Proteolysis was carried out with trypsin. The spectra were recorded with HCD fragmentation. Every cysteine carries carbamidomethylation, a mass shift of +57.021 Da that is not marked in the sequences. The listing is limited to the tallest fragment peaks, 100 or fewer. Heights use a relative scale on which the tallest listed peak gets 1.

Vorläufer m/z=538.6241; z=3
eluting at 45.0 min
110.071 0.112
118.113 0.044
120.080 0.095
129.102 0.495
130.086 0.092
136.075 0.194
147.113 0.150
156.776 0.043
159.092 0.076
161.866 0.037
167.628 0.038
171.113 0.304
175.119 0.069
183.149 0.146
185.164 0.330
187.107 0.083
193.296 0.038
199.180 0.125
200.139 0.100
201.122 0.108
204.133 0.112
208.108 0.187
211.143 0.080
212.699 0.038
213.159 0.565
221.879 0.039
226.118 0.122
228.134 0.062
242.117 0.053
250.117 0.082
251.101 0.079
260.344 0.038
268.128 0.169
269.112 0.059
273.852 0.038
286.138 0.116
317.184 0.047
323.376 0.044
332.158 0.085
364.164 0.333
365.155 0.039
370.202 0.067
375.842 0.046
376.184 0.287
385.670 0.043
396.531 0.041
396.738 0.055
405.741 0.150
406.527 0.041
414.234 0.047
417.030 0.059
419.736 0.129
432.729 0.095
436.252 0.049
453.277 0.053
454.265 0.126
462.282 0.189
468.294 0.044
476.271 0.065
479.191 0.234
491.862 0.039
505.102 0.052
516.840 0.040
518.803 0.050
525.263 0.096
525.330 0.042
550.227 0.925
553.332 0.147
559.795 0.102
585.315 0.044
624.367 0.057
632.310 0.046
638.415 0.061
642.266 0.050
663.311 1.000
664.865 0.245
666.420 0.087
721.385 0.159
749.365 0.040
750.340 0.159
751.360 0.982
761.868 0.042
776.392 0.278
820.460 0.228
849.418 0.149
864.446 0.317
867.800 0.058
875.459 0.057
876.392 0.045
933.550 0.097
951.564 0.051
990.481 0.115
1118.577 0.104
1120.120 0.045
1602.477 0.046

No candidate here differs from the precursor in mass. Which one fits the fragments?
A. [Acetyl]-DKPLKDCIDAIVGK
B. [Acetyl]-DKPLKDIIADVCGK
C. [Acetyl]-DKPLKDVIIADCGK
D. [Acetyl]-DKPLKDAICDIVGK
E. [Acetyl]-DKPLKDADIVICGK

Final answer: C, [Acetyl]-DKPLKDVIIADCGK. Matched ions (b and y): 10 for A, 12 for B, 18 for C, 10 for D and 11 for E.

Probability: 99%
Peak annotations:
147.113 → y1
204.133 → y2
364.164 → y3
479.191 → y4
550.227 → y5
663.311 → y6
332.158 → y6^2
776.392 → y7
875.459 → y8
990.481 → y9
1118.577 → y10
559.795 → y10^2
664.865 → y12^2
286.138 → b2
624.367 → b5
370.202 → b6^2
419.736 → b7^2
476.271 → b8^2
129.102 → y1-H2O
130.086 → y1-NH3
187.107 → y2-NH3
268.128 → b2-H2O
269.112 → b2-NH3
721.385 → b6-H2O
820.460 → b7-H2O
933.550 → b8-H2O
454.265 → internal PLKD
553.332 → internal PLKDV
666.420 → internal PLKDVI